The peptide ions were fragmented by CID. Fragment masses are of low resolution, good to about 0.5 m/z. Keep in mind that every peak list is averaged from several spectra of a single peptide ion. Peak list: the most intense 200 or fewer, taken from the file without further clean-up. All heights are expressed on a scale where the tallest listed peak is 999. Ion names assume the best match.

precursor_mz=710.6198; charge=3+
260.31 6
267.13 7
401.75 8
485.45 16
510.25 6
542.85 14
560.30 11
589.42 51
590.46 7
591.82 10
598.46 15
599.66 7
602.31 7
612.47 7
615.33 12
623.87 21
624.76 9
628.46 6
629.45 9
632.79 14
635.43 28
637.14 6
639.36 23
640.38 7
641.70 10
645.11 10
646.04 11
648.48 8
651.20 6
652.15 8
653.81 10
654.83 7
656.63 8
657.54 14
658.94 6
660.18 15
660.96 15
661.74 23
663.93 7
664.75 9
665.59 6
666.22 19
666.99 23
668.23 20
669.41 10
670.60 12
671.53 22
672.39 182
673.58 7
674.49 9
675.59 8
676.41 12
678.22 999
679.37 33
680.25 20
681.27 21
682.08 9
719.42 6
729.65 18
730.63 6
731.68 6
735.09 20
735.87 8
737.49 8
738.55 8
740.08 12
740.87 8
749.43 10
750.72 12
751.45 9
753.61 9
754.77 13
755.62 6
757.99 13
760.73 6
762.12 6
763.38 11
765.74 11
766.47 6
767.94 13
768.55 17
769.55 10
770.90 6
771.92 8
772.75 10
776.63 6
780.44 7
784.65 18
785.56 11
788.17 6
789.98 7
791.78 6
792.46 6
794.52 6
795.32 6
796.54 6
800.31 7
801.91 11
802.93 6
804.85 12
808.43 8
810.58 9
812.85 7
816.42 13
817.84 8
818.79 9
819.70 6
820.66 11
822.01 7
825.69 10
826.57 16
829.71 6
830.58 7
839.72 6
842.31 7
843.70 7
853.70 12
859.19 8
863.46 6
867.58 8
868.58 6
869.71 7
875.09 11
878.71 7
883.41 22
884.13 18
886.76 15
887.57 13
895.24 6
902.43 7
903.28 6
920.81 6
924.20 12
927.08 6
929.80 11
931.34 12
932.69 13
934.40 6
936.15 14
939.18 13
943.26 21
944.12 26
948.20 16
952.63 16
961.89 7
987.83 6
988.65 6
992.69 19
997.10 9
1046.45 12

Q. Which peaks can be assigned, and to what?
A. b_5 = 639.36, y_5-NH3 = 671.53, y_14-H3PO4^2+ = 883.41, y_14-H3PO4^3+ = 589.42, b_15-H3PO4^2+ = 943.26, b_11-H3PO4^2+ or y_10-H2O^2+ = 672.39, precursor-H3PO4^3+ = 678.22, b_5 isotope = 640.38

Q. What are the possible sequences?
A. HENEEEYDS(+79.97)DNKYHLK
Match probability: 99%